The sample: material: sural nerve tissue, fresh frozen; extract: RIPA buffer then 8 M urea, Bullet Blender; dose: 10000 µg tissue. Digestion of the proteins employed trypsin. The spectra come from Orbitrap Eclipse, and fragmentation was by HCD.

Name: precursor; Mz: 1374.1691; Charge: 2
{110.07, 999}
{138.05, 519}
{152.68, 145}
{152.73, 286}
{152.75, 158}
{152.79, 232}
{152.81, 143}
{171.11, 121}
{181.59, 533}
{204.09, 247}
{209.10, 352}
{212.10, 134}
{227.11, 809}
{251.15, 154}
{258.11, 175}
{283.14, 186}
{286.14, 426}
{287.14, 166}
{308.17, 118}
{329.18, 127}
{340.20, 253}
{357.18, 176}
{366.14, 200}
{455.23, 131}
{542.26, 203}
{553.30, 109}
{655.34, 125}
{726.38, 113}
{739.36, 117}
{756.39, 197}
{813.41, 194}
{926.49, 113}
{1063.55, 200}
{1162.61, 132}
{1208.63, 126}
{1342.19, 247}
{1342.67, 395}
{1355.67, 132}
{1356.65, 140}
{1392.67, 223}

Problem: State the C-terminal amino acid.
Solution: Alanine, written A.

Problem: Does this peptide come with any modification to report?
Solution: Yes, record oxidation on M15.

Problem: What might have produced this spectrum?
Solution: VADALTNAVAHVDDM(+15.99)PNALSALSDLHA, 98%

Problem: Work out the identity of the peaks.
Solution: y2+ (227.11), y3+ (340.20), y4+ (455.23), y5+ (542.26), y6+ (655.34), y7+ (726.38), y8+ (813.41), y12+ (1208.63), y13+ (1355.67), b2+ (171.11), b3+ (286.14), b4+ (357.18), b8+ (756.39), b10+ (926.49), b11+ (1063.55), b12+ (1162.61), b14+ (1392.67), y2-H2O+ (209.10), b6-H2O+ (553.30), b8-NH3+ (739.36), a4+ (329.18), int PN (212.10), int LH (251.15), int ADA (258.11), int PNA (283.14), int TNA (287.14), int VAH (308.17), Imm-H (110.07)

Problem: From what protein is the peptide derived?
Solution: Hemoglobin subunit alpha (HBA1, P69905), residues 63 to 89.